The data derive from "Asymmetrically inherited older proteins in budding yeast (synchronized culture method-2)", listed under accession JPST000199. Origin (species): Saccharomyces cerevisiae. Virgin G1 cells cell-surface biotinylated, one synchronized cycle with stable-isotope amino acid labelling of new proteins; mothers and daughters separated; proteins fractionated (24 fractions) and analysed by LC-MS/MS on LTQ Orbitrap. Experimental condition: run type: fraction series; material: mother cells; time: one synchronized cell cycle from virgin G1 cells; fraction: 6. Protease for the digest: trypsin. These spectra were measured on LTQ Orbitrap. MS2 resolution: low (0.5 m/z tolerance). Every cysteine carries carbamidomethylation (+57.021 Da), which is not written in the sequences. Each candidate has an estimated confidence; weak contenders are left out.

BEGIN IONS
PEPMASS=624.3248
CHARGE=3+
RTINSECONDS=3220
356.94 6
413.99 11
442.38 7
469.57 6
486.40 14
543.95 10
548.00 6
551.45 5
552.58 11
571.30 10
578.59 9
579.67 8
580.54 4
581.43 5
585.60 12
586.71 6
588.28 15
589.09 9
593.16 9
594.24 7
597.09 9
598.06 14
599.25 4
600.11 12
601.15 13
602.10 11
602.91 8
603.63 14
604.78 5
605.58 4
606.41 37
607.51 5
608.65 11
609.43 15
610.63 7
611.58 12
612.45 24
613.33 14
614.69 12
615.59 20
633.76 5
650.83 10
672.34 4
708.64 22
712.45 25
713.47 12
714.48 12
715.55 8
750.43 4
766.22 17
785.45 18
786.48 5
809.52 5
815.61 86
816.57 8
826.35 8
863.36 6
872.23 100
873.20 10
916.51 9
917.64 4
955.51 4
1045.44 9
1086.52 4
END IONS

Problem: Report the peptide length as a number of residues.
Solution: Residue count: 16.

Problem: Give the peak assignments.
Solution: 486.40 y4, 615.59 y5 +E, 712.45 y6 +P, 413.99 y7^2+ +N, 955.51 y8 +E, 1086.52 y9 +M, 543.95 y9^2+, 650.83 y11^2+ +TI, 708.64 y12^2+ +D, 766.22 y13^2+ +D, 815.61 y14^2+ +V, 872.23 y15^2+ +I, 571.30 b5, 672.34 b6 +T, 785.45 b7 +I, 916.51 b8 +M, 1045.44 b9 +E, 809.52 y7-NH3, 713.47 y6 isotope, 786.48 b7 isotope, 917.64 b8 isotope

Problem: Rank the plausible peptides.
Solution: KIVDDTIMENPEPNKK
Confidence: secure

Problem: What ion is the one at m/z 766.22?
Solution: Ion: y13^2+. m/z: 766.22. Corresponds to the last 13 residues (DDTIMENPEPNKK), charge 2+.

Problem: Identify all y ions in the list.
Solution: y4, y5, y6, y7, y8, y9, y11, y12, y13, y14 and y15.

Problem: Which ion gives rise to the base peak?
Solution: The m/z 872.23 peak is y15^2+, meaning the last 15 residues (IVDDTIMENPEPNKK), charge 2+.